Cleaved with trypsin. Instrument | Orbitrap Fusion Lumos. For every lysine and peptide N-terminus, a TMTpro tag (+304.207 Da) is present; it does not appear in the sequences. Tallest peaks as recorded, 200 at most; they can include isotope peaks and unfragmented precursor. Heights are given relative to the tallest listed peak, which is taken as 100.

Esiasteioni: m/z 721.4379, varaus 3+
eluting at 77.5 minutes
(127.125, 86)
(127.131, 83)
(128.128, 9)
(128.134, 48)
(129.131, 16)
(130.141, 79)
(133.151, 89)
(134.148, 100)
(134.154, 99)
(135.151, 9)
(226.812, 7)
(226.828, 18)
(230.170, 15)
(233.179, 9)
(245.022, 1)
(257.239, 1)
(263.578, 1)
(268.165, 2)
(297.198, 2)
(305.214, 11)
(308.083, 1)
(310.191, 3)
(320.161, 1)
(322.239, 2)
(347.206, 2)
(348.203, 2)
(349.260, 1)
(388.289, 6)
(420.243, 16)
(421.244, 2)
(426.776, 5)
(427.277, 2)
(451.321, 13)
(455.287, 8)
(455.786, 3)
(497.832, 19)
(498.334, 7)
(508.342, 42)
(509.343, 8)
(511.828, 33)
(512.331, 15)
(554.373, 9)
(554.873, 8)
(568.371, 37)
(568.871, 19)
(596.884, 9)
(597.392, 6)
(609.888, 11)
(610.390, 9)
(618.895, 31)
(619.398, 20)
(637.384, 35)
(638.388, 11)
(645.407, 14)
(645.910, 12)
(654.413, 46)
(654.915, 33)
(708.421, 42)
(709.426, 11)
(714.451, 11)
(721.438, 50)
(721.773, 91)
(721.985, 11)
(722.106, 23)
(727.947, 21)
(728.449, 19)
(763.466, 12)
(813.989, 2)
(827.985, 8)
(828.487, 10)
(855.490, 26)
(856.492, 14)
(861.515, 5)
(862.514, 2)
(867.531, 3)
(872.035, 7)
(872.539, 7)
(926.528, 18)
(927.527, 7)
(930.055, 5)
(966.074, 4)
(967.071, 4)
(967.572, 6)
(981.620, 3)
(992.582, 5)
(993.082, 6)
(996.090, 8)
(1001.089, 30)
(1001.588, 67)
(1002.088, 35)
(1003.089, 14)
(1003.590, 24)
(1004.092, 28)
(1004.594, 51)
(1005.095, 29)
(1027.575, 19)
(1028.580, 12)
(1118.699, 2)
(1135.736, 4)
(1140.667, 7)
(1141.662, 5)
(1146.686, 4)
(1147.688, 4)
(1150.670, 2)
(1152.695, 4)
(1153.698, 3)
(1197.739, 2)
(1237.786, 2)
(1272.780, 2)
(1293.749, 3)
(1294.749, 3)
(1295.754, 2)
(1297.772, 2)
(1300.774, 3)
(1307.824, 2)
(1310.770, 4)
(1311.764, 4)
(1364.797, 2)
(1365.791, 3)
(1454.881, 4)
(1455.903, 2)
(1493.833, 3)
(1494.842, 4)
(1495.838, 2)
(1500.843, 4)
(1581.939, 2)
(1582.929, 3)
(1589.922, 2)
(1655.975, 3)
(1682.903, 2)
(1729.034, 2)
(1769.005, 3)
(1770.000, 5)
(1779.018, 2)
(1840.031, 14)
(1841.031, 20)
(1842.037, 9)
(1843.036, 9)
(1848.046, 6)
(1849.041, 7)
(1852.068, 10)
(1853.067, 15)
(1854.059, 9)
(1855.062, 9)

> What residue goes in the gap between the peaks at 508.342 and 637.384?
It works out to 129.042, which fits glutamate (E) (residue mass 129.043).

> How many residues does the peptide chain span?
12 residues in total.

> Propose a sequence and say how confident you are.
1) DKGLLTAFAEGK (0.99)

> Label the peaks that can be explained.
451.32 y1, 508.34 y2, 637.38 y3, 708.42 y4, 855.49 y5, 926.53 y6, 1027.58 y7, 1140.67 y8, 1310.77 y10, 872.04 y11²⁺, 420.24 b1, 426.78 b2²⁺, 455.29 b3²⁺, 511.83 b4²⁺, 1135.74 b5, 568.37 b5²⁺, 618.90 b6²⁺, 1307.82 b7, 654.41 b7²⁺, 1454.88 b8, 727.95 b8²⁺, 763.47 b9²⁺, 827.99 b10²⁺, 310.19 y3-H2O²⁺, 1293.75 y10-NH3, 1118.70 b5-NH3, 609.89 b6-H2O²⁺, 645.41 b7-H2O²⁺, 721.44 p³⁺, 320.16 internal-TAF, 305.21 tag ion, 127.13 reporter, 127.13 reporter, 128.13 reporter, 128.13 reporter, 129.13 reporter, 130.14 reporter, 133.15 reporter, 134.15 reporter, 134.15 reporter, 135.15 reporter, 421.24 b1 13C, 427.28 b2²⁺ 13C, 455.79 b3²⁺ 13C, 509.34 y2 13C, 512.33 b4²⁺ 13C, 568.87 b5²⁺ 13C, 610.39 b6-H2O²⁺ 13C, 619.40 b6²⁺ 13C, 638.39 y3 13C, 645.91 b7-H2O²⁺ 13C, 654.92 b7²⁺ 13C, 709.43 y4 13C, 721.77 p³⁺ 13C, 722.11 p³⁺ 13C2, 728.45 b8²⁺ 13C, 828.49 b10²⁺ 13C, 856.49 y5 13C, 872.54 y11²⁺ 13C, 927.53 y6 13C, 1028.58 y7 13C, 1141.66 y8 13C, 1294.75 y10-NH3 13C, 1295.75 y10-NH3 13C2, 1311.76 y10 13C

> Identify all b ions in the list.
b1, b2, b3, b4, b5, b6, b7, b8, b9 and b10.

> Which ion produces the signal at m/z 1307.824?
The ion b7 accounts for m/z 1307.824: the first 7 residues (DKGLLTA), charge 1+.

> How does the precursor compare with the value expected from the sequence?
Taking 721.4382 as the calculated m/z, the error equals -0.4 ppm.